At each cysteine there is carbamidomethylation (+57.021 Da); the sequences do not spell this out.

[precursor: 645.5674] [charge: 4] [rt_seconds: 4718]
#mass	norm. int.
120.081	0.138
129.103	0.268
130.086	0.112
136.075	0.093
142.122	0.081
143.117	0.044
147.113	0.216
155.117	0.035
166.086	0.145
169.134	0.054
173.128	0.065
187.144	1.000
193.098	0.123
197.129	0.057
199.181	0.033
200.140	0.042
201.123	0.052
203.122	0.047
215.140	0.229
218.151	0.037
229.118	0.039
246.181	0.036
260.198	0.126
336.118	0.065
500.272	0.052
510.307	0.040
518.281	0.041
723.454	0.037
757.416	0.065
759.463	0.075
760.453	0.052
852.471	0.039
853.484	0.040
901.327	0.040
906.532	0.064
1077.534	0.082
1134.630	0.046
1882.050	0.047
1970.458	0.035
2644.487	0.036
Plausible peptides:
1) TIVM[Oxidation]CNHDQQTTDLFLKEELK, probability 90%
Chemical formula: C110H179N29O38S2
Calculated mass: 2578.2407 Da
Error: -0.1 ppm
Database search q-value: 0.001
Measured neutral mass: 2578.240 Da
Peak identities:
147.11,y1+
260.20,y2+
518.28,y4+
759.46,y6+
906.53,y7+
510.31,y8++
1134.63,y9+
215.14,b2+
129.10,y1-H2O+
130.09,y1-NH3+
500.27,y4-H2O+
197.13,b2-H2O+
187.14,a2+
201.12,int(DL-CO)
229.12,int(DL)
120.08,imm(F)

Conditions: Conditions of this sample: organism: Clostridium kluyveri-dominated enrichment culture; material: cell pellet; medium: mineral medium. Digestion enzyme: trypsin. Peptides were fragmented with HCD and the spectra were recorded on Q Exactive.